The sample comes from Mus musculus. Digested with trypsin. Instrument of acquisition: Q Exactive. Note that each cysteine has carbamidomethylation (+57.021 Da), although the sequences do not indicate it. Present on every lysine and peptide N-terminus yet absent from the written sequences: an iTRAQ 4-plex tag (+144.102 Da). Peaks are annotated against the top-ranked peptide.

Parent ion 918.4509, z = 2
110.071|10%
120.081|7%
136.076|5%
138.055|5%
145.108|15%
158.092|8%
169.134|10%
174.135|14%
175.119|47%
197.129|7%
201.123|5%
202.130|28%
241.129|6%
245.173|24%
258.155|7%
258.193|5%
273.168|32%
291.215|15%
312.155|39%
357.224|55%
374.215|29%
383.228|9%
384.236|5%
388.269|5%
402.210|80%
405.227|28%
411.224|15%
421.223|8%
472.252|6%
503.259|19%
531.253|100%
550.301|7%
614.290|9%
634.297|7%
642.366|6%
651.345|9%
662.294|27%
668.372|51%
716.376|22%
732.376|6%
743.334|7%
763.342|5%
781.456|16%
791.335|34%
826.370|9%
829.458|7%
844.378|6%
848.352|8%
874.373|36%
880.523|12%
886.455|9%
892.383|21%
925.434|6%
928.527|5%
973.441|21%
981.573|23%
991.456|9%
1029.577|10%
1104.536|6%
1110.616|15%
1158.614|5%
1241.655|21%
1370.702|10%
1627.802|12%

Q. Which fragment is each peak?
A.
175.119 y1
421.223 y3
732.376 y6
202.130 b1
273.168 b2
402.210 b3
531.253 b4
662.294 b5
791.335 b6
892.383 b7
991.456 b8
1104.536 b9
158.092 y1-NH3
258.155 y2-CH4SO
357.224 y3-CH4SO
472.252 y4-CH4SO
668.372 y6-CH4SO
781.456 y7-CH4SO
880.523 y8-CH4SO
981.573 y9-CH4SO
1110.616 y10-CH4SO
1241.655 y11-CH4SO
1370.702 y12-CH4SO
874.373 b7-H2O
973.441 b8-H2O
174.135 a1
245.173 a2
374.215 a3
503.259 a4
634.297 a5
763.342 a6
886.455 parent-CH4SO++
169.134 int PV-CO
197.129 int PV
201.123 int TV
312.155 int PVD
411.224 int PVDV
145.108 whole tag

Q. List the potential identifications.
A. GAEEMETVIPVDVM(ox)R (confidence 99%)

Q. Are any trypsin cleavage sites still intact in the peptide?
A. No missed sites.

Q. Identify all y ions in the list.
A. y1, y3 and y6.

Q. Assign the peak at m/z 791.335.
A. You are looking at b6 at m/z 791.335, which corresponds to the first 6 residues (GAEEME), charge 1+.